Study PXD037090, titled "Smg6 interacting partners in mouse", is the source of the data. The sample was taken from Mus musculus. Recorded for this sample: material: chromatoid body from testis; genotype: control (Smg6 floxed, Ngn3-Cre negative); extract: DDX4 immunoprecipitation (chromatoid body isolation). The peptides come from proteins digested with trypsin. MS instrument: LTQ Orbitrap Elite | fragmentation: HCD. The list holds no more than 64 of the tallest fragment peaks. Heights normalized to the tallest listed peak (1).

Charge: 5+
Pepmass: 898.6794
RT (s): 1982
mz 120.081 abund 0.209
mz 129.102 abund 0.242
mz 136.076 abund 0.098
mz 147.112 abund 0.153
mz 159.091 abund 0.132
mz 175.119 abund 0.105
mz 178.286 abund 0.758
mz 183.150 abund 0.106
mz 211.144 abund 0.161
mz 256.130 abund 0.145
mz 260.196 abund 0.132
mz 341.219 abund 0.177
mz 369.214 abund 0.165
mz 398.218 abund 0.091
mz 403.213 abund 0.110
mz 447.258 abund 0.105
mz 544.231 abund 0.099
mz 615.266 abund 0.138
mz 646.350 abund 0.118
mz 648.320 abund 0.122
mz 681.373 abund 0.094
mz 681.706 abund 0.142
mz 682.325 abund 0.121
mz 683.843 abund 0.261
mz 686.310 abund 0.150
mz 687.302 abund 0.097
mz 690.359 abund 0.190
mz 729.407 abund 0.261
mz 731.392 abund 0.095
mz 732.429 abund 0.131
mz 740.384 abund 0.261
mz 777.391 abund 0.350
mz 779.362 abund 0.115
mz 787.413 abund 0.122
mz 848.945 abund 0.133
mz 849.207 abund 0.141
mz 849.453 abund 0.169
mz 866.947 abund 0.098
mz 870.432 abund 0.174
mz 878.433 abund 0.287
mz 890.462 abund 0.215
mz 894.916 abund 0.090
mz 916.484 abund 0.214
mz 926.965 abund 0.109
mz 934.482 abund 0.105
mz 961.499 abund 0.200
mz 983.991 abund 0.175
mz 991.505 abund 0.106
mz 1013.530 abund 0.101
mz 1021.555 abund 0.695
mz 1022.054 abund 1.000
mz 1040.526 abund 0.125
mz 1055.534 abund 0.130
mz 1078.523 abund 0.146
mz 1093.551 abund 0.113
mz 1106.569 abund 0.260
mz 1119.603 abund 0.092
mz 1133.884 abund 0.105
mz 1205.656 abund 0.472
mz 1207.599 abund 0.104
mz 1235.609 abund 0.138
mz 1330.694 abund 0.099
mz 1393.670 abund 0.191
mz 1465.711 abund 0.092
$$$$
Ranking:
- GIVKHLEGMSDQAIMELNLPTGIPIVYELDQNLKPTKPMR - probable, 90%
Mods: none; Calculated monoisotopic mass: 4488.3583 Da; Bond coverage: 13 of 39; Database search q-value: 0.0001; From protein: Phosphoglycerate mutase 2 (Pgam2, O70250); Species: Mus musculus; Measured neutral mass: 4488.361 Da; Residues whose order the peaks leave open: G1-Q12, M15-E16, P20-I23, P24-I25, Y27-K34, P35-K37, P38-M39
Assigned peaks:
175.119: y1
403.213: y3
729.407: y6
866.947: y14++
916.484: y15++
1021.555: y17++
681.373: y17+++
1205.656: y21++
648.320: b12++
683.843: b13++
740.384: b14++
870.432: b16++
926.965: b17++
983.991: b18++
1040.526: b19++
731.392: b14-H2O++
256.130: int. PTG
341.219: int. LNL
369.214: int. LPTG
136.076: imm Y
681.706: y17+++ isotope
1022.054: y17++ isotope